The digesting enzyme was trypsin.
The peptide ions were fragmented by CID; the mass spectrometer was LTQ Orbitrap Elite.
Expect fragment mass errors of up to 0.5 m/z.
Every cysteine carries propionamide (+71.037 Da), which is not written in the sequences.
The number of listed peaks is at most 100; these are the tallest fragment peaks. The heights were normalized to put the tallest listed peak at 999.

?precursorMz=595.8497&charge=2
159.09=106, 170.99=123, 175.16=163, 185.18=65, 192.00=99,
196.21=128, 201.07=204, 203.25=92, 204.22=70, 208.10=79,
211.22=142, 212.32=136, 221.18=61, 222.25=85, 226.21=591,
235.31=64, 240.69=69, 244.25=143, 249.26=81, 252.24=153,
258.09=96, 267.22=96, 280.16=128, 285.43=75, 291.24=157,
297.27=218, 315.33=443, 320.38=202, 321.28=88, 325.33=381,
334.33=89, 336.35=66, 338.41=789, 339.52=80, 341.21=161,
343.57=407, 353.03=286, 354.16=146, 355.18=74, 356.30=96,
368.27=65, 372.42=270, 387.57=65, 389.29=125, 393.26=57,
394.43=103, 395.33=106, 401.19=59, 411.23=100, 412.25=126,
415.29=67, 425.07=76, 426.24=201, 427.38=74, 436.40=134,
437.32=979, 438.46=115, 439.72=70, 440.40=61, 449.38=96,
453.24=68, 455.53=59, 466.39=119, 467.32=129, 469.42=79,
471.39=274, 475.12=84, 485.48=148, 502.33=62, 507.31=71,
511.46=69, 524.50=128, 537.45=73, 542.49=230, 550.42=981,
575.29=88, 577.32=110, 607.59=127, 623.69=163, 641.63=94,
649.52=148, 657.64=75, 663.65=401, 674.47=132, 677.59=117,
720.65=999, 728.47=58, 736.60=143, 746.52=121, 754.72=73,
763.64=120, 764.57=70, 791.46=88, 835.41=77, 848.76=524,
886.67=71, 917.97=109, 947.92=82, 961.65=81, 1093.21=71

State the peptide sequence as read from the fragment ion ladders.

In neutral form, the 2+ precursor at m/z 595.8497 has a mass of 1189.685 Da.

y ladder from the C-terminus, baseline water + proton = 19.018:
y1 175.16: +156.14 = R
y2 338.41: +163.25 = Y
y3 437.32: +98.91 = V
y4 550.42: +113.10 = L/I
y5 663.65: +113.23 = L/I
y6 720.65: +57.00 = G
y7 848.76: +128.11 = K/Q
y8 947.92: +99.16 = V
The whole peptide (MH+) lies 242.77 above the last y ion, matching perhaps D + K/Q, or E + N, or G + W, or R + S (order unknown)

The b series is read from the N-terminus and starts from a proton (1.007):
b 244.25: +243.24 = perhaps D + K/Q, or E + N, or G + W, or R + S (order unknown)
b 343.57: +99.32 = V
b 471.39: +127.82 = K/Q
b 641.63: +170.24 = perhaps A + V, or G + L/I (order unknown)
b 754.72: +113.09 = L/I
Remainder from the last b ion to MH+ minus water: 417.96 = an open gap

Sequence with mass gaps: <243.24>V(K/Q)GLLVYR. Any L could be I.

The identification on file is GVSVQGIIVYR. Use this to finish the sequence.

243.24: GVS, 243.122 by calculation
Whole peptide: calculated 1189.682 Da, measured 1189.685.

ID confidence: 99%
Assignments: 175.16 -> y1, 226.21 -> b3-H2O, 244.25 -> b3, 315.33 -> a4, 320.38 -> y2-H2O, 325.33 -> b4-H2O, 338.41 -> y2, 343.57 -> b4, 425.07 -> y7^2, 437.32 -> y3, 438.46 -> y3 13C, 471.39 -> b5, 511.46 -> b6-NH3, 550.42 -> y4, 641.63 -> b7, 663.65 -> y5, 720.65 -> y6, 736.60 -> b8-H2O, 754.72 -> b8, 848.76 -> y7, 947.92 -> y8